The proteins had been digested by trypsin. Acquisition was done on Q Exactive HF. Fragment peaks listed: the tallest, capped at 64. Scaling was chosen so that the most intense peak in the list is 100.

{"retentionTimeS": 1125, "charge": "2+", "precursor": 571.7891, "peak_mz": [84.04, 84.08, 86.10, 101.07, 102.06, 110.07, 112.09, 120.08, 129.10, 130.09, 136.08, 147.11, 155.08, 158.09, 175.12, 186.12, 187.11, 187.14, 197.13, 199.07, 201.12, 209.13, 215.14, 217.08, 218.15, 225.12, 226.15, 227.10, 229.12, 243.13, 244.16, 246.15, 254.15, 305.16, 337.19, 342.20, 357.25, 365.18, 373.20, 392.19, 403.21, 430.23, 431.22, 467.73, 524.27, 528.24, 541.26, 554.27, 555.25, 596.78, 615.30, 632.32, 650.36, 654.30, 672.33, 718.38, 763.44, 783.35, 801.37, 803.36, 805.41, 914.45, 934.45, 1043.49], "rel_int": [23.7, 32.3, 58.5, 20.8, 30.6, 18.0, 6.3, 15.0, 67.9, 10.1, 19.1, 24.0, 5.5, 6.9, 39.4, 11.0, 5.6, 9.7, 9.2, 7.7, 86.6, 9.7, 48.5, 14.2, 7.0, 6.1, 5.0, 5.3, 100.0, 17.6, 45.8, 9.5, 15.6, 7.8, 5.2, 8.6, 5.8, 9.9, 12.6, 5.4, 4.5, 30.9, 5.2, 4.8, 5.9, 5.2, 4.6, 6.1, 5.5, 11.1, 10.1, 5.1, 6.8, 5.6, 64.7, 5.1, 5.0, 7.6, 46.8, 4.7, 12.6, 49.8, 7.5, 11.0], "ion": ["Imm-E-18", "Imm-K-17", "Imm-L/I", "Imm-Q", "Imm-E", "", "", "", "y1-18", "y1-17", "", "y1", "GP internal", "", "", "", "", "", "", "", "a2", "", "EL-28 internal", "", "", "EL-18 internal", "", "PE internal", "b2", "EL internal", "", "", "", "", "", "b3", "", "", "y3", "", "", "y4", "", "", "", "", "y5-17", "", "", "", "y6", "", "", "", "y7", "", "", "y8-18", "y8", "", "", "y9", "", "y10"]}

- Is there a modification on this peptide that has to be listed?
  No, nothing to report.

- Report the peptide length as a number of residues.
  It has 11 residues.

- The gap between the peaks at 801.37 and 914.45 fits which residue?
  They sit 113.08 apart, and that matches leucine or isoleucine (L/I) (residue mass 113.08).

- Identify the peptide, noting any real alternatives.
  1. VELEGGQGPEK [secure, 98%]

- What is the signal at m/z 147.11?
  At m/z 147.11: y1, corresponding to the last residue (K), charge 1+.